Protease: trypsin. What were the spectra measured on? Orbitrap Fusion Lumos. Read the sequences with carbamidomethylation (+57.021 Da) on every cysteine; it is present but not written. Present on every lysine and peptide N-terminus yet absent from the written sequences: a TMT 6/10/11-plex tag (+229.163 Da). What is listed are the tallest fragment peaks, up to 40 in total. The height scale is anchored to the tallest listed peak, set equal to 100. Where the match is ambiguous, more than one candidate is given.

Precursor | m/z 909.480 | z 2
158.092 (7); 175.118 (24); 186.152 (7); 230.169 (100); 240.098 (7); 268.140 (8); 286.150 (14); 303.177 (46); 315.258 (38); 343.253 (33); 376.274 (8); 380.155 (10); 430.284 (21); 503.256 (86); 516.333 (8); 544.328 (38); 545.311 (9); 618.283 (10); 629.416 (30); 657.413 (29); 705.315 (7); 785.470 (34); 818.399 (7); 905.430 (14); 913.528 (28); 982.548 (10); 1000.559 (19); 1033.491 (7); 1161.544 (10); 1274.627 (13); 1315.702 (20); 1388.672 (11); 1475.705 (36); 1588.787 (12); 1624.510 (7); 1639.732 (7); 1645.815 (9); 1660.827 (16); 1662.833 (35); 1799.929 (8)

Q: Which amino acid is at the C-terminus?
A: Arginine (R).

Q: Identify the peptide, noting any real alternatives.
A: ISNLQQSISDAEQR
Match probability: 0.99

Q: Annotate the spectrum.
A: 158.092 (y1-NH3), 175.118 (y1), 230.169 (cleaved tag), 286.150 (y2-NH3), 303.177 (y2), 315.258 (a1), 343.253 (b1), 430.284 (b2), 503.256 (y4), 516.333 (a3), 544.328 (b3), 618.283 (y5), 629.416 (a4), 657.413 (b4), 705.315 (y6), 785.470 (b5), 818.399 (y7), 905.430 (y8), 913.528 (b6), 982.548 (b7-H2O), 1000.559 (b7), 1033.491 (y9), 1161.544 (y10), 1274.627 (y11), 1315.702 (b10), 1388.672 (y12), 1475.705 (y13)

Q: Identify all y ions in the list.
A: y1, y2, y4, y5, y6, y7, y8, y9, y10, y11, y12 and y13.

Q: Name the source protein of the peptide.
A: Keratin, type II cytoskeletal 1 (KRT1, P04264, Homo sapiens), residues 419 to 432.

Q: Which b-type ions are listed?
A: b1, b2, b3, b4, b5, b6, b7 and b10.

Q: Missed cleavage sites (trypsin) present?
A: Missed sites: 0.